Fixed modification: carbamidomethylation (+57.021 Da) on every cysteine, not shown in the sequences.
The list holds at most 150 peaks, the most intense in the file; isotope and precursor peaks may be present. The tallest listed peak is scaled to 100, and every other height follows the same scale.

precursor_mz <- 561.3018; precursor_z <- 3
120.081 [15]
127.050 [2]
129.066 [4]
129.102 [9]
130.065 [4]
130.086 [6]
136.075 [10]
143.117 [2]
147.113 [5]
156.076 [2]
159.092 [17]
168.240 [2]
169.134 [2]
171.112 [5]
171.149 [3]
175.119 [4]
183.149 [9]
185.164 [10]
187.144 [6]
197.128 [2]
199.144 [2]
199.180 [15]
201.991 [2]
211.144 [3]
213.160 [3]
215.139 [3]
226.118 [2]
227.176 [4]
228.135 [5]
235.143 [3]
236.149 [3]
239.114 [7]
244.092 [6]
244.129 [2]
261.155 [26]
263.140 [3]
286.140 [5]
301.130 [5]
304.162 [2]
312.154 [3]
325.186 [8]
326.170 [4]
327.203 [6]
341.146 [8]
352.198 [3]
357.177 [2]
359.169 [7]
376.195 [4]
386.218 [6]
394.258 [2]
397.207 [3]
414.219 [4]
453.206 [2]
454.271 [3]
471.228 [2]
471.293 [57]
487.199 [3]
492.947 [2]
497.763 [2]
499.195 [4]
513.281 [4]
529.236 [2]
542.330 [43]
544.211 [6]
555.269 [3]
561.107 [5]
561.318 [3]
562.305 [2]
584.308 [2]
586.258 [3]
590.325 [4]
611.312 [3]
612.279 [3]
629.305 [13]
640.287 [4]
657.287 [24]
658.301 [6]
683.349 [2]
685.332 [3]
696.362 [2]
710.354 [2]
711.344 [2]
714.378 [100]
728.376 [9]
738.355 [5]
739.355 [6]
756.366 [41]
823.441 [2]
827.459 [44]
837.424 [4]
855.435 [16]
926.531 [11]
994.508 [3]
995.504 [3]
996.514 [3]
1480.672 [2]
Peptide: AGDWGGIVVLGDAPINK
Conf.: 99%
Molecular formula: C76H120N20O23
Theoretical neutral mass: 1680.8835 Da
Error: +0.0 ppm
Matched intensity: 67%
Cleavages seen: 10 of 16
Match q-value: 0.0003
From protein: T9SS C-terminal target domain-containing protein (SAMN05444388_108162, A0A1M6PPE8)
Organism: Flavobacterium johnsoniae
Stretches of unproven order: A1-G2, W4-G6, I7-V8, G11-D12, P14-I15
Annotated peaks:
129.066 b2
129.102 y1-H2O
130.086 y1-NH3
143.117 internal GI-CO
147.113 y1
159.092 immonium W
171.112 internal GI
171.149 internal VV-CO
183.149 internal PI-CO
185.164 internal IV-CO
199.144 internal VV
211.144 internal PI
213.160 internal IV
228.135 internal IN
236.149 y4++
244.092 b3
244.129 y2-NH3
261.155 y2
286.140 internal LGD
301.130 internal WGG
325.186 internal PIN
327.203 internal GGIV
341.146 internal GDAP
357.177 internal LGDA
397.207 internal DAPI
454.271 y4-NH3
471.293 y4
542.330 y5
544.211 b6
696.362 y7-H2O
714.378 y7
728.376 a8
738.355 b8-H2O
756.366 b8
827.459 y8
837.424 b9-H2O
855.435 b9
926.531 y9

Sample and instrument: The sample was sourced from Flavobacterium johnsoniae. Sample conditions: strain: CJ1827 (streptomycin-resistant derivative of ATCC 17061); material: cell lysate; medium: Casitone Yeast Extract (CYE); extract: anti-GFP co-immunoprecipitation after DSSO cross-linking. Protease for the digest: trypsin. Mass spectrometer used: Q Exactive Plus. Fragments with a clear isotope pattern were recalculated as singly charged ions.